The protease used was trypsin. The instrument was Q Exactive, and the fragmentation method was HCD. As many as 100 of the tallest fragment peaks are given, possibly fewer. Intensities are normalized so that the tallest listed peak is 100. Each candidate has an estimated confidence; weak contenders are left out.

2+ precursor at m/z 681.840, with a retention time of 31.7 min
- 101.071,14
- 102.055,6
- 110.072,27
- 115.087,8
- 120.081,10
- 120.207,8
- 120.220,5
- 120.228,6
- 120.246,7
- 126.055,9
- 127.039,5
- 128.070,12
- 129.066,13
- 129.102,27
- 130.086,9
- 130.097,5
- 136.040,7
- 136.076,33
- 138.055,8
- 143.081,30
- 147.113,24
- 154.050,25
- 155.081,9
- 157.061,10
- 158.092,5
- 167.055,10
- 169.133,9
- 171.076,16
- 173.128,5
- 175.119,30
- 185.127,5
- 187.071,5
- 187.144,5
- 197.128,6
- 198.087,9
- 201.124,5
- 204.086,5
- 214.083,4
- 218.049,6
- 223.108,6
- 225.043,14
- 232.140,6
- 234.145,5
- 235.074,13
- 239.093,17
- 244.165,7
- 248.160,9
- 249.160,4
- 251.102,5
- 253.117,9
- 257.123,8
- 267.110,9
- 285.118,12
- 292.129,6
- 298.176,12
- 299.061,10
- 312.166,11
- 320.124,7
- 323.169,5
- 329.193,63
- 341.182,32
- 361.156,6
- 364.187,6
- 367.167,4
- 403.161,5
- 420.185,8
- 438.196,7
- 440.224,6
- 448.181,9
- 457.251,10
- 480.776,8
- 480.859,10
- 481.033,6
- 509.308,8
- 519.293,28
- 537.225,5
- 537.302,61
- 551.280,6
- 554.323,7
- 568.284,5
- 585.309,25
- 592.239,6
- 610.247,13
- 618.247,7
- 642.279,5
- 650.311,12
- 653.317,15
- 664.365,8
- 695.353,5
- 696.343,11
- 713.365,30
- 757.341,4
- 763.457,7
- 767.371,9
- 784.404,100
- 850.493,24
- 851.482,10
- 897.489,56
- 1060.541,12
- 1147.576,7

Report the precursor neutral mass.
Mass (neutral) 1361.665 Da, computed as (m/z − 1.00728) × 2.

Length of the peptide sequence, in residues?
Peptide length = 13 residues.

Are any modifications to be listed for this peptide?
No.

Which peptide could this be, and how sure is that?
{"AGSSYLAQQQPGR": "99%"}

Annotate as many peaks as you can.
175.12 -> y1 | 232.14 -> y2 | 329.19 -> y3 | 457.25 -> y4 | 585.31 -> y5 | 713.37 -> y6 | 784.40 -> y7 | 897.49 -> y8 | 1060.54 -> y9 | 1147.58 -> y10 | 129.07 -> b2 | 650.31 -> b7 | 158.09 -> y1-NH3 | 312.17 -> y3-NH3 | 440.22 -> y4-NH3 | 568.28 -> y5-NH3 | 696.34 -> y6-NH3 | 767.37 -> y7-NH3 | 198.09 -> b3-H2O | 285.12 -> b4-H2O | 448.18 -> b5-H2O | 101.07 -> a2 | 364.19 -> SYL internal | 136.08 -> immonium Y

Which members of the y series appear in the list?
y1, y2, y3, y4, y5, y6, y7, y8, y9 and y10.

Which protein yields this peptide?
Ankyrin repeat and KH domain-containing protein mask (mask, Q9VCA8), residues 3224 to 3236 (not unique: other genes encoding it, 2).

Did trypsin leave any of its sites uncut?
The peptide contains none.